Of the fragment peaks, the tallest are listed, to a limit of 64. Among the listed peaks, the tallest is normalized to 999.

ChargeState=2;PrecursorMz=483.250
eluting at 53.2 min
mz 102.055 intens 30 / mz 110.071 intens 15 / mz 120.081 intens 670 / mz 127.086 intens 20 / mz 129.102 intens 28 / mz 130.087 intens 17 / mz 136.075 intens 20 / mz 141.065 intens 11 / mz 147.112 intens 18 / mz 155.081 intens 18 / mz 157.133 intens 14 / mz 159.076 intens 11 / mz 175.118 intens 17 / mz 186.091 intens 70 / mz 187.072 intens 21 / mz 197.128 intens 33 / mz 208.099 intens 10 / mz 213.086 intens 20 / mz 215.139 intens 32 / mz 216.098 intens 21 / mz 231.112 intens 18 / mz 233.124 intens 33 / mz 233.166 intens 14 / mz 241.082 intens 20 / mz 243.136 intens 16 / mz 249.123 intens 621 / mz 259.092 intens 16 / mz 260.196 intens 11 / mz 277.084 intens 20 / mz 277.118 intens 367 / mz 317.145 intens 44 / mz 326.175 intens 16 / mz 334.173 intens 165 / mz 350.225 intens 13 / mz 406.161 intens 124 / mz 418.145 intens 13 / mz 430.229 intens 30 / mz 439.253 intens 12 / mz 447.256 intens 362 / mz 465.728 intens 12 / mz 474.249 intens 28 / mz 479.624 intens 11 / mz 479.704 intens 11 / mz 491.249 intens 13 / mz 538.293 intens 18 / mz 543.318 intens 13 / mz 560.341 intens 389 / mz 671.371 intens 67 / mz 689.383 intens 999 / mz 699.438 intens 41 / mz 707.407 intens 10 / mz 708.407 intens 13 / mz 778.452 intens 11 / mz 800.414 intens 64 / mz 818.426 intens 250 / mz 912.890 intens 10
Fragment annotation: 147.112 y1 +K, 560.341 y4 +NLK[Carboxymethyl], 689.383 y5 +E, 818.426 y6 +E, 277.118 b2 +FE, 406.161 b3 +E, 129.102 y1-18, 130.087 y1-17, 543.318 y4-17, 671.371 y5-18, 800.414 y6-18, 249.123 a2, 474.249 precursor-18^2, 241.082 internal-EE-18, 259.092 internal-EE, 102.055 imm(E), 120.081 imm(F)
Call: FEENLK[Carboxymethyl]K - possible; FEELNK[Carboxymethyl]K - unlikely
Measured neutral mass: 964.485 Da

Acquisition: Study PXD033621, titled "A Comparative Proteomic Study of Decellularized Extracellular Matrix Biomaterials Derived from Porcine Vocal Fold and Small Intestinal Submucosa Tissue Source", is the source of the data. This one is from Sus scrofa. Proteolysis was carried out with trypsin. Data were collected on Orbitrap Fusion.